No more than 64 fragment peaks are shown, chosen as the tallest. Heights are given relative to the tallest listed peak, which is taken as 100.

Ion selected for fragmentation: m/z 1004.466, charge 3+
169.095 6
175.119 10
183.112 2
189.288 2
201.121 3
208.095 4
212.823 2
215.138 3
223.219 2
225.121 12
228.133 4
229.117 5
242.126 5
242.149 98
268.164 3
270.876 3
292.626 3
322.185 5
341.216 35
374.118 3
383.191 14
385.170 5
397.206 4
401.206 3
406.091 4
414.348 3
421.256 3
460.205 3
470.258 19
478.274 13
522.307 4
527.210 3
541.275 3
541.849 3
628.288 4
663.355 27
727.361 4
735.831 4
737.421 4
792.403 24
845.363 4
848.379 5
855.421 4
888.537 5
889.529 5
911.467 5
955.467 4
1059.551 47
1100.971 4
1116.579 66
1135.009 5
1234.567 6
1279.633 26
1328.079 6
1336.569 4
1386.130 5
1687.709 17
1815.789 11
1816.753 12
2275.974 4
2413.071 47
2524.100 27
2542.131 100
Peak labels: y1 (175.119) | y2 (322.185) | y3 (421.256) | y4 (478.274) | y6 (663.355) | y7 (792.403) | y10 (1059.551) | y11 (1116.579) | y12 (1279.633) | y13 (1687.709) | y14 (1815.789) | y22 (2542.131) | b2 (242.149) | b3 (341.216) | b4 (470.258) | b7 (737.421) | y22-H2O (2524.100) | b2-NH3 (225.121) | internal PA (169.095) | internal VE-CO (201.121) | internal QV (228.133) | internal VE (229.117) | internal PAV (268.164) | internal PAVD (383.191) | internal VEPA (397.206)
Interpretation: LQVEPAVDTSGVQC(+305.07)YGPGIEGQGVFR (confidence 0.90)
PTMs: glutathionylation on C14 | Explained intensity: 75% | Protein's organism: Homo sapiens | Neutral mass: 3010.376 Da | Residues whose order the peaks leave open: L1-Q2, P5-V7, D8-V12, P17-I19, G21-Q22

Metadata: This sample is of Homo sapiens origin. Recorded for this sample: strain: HCT116; material: cells; treatment: doxorubicin and biotin; dose: doxorubicin 1 µM; biotin 50 µM; time: 24 h; medium: McCoy's 5A with dialyzed FBS; extract: streptavidin enrichment of biotinylated proteins. Digestion: trypsin. Acquisition was done on Q Exactive. The software merged each recognised isotope cluster into one peak at charge 1.